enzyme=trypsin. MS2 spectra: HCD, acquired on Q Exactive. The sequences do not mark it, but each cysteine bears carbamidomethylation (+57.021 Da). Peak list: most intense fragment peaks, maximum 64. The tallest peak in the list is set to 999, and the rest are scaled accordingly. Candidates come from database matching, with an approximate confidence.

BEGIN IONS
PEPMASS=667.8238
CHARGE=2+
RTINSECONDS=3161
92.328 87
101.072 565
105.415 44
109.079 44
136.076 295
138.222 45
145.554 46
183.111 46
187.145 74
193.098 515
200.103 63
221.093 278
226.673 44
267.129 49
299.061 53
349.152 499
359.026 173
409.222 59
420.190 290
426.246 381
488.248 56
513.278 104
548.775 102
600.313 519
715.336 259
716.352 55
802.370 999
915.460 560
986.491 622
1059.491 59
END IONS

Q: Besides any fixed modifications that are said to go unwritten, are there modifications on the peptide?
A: No, none.

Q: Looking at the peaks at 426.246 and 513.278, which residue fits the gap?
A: Gap of 87.032 observed, consistent with residue mass 87.032 for serine (S).

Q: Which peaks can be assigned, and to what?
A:
* 426.246 = y(4)
* 513.278 = y(5)
* 600.313 = y(6)
* 715.336 = y(7)
* 802.370 = y(8)
* 915.460 = y(9)
* 986.491 = y(10)
* 221.093 = b(2)
* 349.152 = b(3)
* 420.190 = b(4)
* 409.222 = y(4)-NH3
* 548.775 = y(11)-H2O++
* 193.098 = a(2)
* 200.103 = internal QA
* 101.072 = immonium Q
* 136.076 = immonium Y

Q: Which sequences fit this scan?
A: {"GYQALSDSSPGPR": 0.99}

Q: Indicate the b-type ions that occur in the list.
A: b2, b3 and b4.

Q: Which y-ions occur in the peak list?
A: y4, y5, y6, y7, y8, y9 and y10.

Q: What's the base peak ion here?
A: It is y(8) at m/z 802.370: the last 8 residues (SDSSPGPR), charge 1+.